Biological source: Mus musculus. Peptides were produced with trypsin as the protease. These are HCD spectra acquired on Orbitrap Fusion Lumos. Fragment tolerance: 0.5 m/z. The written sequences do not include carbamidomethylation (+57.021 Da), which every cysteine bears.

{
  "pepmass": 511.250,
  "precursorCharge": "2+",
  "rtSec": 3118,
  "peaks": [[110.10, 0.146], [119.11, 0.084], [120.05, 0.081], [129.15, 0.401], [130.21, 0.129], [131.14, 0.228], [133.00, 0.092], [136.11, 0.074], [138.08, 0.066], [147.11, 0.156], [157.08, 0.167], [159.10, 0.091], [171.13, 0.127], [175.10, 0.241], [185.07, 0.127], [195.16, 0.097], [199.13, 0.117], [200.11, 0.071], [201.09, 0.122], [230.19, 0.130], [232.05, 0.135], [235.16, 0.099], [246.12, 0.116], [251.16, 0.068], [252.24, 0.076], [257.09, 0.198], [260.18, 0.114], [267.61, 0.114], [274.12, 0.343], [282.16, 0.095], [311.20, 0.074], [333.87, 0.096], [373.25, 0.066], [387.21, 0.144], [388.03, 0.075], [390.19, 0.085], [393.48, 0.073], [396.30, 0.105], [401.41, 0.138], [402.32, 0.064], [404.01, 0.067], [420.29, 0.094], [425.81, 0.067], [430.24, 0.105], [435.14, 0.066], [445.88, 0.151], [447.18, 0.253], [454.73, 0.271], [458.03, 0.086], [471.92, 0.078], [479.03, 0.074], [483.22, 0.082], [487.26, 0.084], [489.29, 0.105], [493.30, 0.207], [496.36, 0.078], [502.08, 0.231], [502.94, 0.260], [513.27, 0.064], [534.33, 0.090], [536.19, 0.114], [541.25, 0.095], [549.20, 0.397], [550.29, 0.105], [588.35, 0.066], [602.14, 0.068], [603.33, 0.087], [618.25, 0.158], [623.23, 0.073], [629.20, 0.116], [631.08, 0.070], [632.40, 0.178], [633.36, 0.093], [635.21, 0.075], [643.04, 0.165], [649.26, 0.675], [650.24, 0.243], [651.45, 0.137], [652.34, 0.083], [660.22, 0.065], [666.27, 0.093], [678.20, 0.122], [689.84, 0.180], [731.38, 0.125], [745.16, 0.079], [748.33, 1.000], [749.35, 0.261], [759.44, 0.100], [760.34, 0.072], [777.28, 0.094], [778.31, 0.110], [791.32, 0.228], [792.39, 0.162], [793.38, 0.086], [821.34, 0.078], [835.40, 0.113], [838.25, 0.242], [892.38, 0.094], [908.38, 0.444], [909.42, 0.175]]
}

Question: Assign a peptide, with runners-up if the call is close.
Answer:
- ICVCNTVR [secure]

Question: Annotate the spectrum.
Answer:
748.33 y6
649.26 y5
908.38 y7
274.12 y2 or b2
454.73 y7^2+
749.35 y6 isotope
650.24 y5 isotope
175.10 y1
257.09 y2-17 or b2-17
909.42 y7 isotope
157.08 y1-18
629.20 b5-18
246.12 a2
489.29 y4
373.25 b3

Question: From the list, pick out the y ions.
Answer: y1, y4, y5, y6 and y7.

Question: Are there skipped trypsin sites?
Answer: No missed sites.

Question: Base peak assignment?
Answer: Peak at m/z 748.33, assigned y6: the last 6 residues (VCNTVR), charge 1+.

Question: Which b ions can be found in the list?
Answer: b3.